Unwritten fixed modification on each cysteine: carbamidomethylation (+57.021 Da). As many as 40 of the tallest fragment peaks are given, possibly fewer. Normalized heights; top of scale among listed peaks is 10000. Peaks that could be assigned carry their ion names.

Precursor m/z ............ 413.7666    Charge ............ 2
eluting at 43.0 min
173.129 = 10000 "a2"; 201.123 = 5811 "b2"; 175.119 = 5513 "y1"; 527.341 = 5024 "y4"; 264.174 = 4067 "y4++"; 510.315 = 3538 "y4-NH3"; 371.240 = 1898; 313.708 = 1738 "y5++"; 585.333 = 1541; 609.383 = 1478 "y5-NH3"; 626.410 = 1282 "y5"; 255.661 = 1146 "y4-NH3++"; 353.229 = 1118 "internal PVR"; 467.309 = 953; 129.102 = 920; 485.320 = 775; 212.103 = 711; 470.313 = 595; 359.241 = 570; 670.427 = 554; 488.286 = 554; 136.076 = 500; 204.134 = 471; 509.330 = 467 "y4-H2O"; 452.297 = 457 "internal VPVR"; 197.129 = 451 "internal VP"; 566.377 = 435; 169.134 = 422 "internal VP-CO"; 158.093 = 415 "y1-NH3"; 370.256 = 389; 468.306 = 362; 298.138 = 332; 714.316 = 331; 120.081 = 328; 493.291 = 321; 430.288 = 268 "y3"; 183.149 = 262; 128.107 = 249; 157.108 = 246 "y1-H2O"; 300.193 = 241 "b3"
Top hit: SIVPVRR
ID confidence: almost certain, 98%
Modifications: none | Calculated monoisotopic mass: 825.5185 Da | Error: +0.2 ppm | Explained intensity: 77% | Observed mass: 825.519 Da | Order taken from the database: S1-I2, V5-R6

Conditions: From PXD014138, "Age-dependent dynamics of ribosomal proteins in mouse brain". Organism: Mus musculus. Conditions of this sample: strain: CD-1 IGS. Digest: trypsin. Source instrument: Orbitrap Fusion.